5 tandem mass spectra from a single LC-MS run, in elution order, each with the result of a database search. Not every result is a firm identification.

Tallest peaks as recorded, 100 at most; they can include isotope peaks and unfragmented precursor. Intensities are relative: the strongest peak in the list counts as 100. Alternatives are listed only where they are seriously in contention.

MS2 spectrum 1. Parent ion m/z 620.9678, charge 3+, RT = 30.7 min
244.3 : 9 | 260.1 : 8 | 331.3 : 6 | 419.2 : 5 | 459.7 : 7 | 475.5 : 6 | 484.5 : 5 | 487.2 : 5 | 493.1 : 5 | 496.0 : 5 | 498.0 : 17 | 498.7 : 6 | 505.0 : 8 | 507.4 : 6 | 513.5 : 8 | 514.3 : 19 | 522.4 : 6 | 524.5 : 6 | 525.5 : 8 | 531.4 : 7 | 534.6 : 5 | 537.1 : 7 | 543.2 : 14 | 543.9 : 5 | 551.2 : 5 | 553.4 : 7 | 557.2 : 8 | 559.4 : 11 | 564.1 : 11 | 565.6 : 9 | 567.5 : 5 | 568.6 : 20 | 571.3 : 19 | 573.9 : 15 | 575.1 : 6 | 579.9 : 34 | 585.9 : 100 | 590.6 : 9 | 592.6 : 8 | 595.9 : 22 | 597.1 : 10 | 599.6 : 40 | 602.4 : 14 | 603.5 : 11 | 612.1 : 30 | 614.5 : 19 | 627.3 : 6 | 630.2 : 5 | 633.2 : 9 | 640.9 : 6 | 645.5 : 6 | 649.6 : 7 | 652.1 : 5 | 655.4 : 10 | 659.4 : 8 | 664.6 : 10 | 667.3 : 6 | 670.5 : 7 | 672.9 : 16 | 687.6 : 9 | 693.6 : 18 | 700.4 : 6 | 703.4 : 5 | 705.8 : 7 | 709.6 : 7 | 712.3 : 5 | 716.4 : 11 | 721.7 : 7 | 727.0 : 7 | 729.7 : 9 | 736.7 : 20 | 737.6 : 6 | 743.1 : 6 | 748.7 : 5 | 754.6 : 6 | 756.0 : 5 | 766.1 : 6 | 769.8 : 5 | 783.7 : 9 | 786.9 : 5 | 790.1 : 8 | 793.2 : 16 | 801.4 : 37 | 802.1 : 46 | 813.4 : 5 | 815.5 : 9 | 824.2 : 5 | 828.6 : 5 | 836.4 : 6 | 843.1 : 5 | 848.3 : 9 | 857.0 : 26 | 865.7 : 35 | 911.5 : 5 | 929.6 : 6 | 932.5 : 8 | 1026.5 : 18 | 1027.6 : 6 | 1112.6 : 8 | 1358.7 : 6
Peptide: MQEQRQQESNGTISPK
Assignment confidence: moderate
Other candidates: none in contention
Explained peaks: 585.9 -> y_11-H2O++, 801.4 -> b_6 or y_14++, 865.7 -> y_15++, 672.9 -> y_12++, 602.4 -> y_6, 716.4 -> y_7, 655.4 -> b_5-H2O, 244.3 -> y_2, 260.1 -> b_2, 932.5 -> y_9, 331.3 -> y_3, 929.6 -> b_7, 766.1 -> b_13++, 911.5 -> b_7-H2O

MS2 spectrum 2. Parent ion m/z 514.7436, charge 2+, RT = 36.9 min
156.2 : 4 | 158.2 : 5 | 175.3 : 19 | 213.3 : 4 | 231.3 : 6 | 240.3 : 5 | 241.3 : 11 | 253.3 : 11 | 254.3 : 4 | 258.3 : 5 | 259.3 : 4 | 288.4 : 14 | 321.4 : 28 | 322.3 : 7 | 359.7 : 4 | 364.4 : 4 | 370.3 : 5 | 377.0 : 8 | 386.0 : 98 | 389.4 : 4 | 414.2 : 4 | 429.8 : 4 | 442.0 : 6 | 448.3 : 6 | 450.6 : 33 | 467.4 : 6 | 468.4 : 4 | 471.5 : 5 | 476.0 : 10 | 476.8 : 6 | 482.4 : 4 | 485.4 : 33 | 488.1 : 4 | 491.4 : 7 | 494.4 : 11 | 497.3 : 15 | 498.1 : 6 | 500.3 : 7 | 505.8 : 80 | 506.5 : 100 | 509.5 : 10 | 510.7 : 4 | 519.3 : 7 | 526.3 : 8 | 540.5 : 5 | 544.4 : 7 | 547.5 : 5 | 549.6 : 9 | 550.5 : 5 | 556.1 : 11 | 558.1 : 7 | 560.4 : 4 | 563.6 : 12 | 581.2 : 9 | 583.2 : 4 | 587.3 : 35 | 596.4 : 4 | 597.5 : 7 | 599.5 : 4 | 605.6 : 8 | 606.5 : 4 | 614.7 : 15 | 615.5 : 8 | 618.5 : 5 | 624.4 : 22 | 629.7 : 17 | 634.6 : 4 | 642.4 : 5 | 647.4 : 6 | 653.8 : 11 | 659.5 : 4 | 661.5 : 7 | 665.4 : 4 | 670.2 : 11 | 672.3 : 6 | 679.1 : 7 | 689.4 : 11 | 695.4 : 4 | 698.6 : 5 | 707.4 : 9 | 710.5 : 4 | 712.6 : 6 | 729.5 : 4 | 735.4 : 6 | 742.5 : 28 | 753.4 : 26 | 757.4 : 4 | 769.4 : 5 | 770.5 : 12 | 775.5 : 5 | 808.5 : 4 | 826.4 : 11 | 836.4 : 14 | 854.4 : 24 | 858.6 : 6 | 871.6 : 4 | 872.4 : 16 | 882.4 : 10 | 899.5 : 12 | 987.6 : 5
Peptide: none found

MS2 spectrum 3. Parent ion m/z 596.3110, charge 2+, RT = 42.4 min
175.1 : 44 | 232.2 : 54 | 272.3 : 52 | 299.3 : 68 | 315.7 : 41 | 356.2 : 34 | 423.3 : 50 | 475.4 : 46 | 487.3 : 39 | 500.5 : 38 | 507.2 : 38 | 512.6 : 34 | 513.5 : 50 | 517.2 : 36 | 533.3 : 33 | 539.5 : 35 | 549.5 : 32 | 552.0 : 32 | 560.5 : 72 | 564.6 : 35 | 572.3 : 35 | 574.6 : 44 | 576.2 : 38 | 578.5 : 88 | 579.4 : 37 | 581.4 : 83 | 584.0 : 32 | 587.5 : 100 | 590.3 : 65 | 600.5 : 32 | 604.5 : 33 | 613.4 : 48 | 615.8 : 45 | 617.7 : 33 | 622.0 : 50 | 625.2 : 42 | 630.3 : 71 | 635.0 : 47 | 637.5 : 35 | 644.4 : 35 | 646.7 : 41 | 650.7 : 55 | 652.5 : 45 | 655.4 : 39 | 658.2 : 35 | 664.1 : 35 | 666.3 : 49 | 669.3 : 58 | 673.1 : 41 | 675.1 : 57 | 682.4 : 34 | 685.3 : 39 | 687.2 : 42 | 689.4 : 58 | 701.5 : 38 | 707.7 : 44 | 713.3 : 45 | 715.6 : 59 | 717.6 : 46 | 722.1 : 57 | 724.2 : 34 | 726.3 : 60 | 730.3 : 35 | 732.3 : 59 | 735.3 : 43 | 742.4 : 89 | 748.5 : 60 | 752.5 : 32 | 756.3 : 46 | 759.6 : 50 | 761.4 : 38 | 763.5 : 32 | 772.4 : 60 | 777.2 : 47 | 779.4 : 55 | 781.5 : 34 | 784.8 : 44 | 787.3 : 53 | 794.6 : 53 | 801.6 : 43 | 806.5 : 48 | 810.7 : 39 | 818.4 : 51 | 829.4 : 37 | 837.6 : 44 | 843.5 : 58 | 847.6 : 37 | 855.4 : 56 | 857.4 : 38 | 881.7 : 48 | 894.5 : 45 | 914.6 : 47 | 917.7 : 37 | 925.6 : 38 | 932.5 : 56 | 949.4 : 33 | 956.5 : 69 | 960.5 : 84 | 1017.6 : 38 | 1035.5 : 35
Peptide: SMTIEIREGR
Assignment confidence: very weak
Other candidates: none in contention
Explained peaks: 587.5 -> p-H2O++, 960.5 -> b_8, 630.3 -> y_5, 232.2 -> y_2, 175.1 -> y_1, 1017.6 -> b_9, 517.2 -> y_4

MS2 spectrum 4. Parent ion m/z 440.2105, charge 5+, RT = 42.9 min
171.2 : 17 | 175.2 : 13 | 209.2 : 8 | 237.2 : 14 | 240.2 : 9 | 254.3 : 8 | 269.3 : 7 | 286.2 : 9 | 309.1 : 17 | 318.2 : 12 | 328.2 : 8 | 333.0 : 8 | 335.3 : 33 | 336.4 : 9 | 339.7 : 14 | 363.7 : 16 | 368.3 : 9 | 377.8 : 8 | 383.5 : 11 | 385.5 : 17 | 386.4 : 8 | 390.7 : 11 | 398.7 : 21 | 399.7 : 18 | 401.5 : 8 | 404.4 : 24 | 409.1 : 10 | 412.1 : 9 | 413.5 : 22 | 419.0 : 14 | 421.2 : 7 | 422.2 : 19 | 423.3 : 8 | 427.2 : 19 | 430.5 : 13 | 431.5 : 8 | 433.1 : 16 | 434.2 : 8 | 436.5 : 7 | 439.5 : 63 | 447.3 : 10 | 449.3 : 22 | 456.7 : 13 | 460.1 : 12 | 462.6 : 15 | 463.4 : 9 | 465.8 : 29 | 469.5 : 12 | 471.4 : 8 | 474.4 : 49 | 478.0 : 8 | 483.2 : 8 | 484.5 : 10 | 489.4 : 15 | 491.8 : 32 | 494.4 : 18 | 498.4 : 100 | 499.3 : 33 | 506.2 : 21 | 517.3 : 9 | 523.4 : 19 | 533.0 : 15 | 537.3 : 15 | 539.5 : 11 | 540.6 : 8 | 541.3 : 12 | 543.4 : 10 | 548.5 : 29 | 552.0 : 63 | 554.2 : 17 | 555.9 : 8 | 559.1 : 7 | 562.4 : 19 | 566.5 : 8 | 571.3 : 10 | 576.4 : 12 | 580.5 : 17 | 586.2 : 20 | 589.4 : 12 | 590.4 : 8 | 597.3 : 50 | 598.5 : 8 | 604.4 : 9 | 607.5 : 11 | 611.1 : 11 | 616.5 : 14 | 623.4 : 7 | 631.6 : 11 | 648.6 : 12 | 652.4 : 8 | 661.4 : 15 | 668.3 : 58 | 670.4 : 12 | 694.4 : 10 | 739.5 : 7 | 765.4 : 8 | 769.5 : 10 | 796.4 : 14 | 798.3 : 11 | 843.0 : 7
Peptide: no peptide assigned

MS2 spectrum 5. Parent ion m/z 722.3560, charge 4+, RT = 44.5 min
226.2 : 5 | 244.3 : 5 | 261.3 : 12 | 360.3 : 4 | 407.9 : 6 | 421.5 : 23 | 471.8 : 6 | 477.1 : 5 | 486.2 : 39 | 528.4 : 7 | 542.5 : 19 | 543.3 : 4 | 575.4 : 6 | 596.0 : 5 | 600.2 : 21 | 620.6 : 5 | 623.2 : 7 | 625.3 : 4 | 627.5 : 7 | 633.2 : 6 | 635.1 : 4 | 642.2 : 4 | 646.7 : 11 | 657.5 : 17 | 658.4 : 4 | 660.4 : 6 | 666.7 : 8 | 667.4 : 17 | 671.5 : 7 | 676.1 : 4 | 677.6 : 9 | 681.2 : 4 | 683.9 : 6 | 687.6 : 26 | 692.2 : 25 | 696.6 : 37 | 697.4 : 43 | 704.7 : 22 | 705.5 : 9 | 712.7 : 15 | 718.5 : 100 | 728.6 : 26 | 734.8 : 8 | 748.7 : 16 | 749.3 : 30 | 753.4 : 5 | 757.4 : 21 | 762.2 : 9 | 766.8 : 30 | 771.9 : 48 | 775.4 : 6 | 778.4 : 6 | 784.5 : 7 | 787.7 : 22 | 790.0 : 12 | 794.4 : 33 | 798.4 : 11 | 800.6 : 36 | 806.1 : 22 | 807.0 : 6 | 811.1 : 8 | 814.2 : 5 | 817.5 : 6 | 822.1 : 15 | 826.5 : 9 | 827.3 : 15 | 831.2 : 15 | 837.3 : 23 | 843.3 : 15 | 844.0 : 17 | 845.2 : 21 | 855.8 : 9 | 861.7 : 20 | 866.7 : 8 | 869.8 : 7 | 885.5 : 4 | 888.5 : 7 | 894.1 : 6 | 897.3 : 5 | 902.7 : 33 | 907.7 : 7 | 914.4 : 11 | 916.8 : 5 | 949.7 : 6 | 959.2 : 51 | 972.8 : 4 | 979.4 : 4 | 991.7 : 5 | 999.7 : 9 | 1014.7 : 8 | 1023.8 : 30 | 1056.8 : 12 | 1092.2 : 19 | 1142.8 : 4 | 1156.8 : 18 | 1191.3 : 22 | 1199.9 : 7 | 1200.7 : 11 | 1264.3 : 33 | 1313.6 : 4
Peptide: no reliable match

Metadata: The sample analysed here came from Pogona vitticeps. The study profiles transcriptome and proteome changes across the hibernation season in a reptile, the central bearded dragon. Brain, heart and skeletal muscle were taken from three male animals per time point; proteomics compared late hibernation with 2 months post-arousal using label-free quantification. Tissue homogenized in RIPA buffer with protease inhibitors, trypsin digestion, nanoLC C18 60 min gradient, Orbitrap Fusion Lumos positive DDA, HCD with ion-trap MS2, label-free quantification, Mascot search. The proteins had been digested by trypsin. MS instrument: Orbitrap Fusion Lumos. Low-resolution MS/MS; allow 0.5 m/z on fragment masses.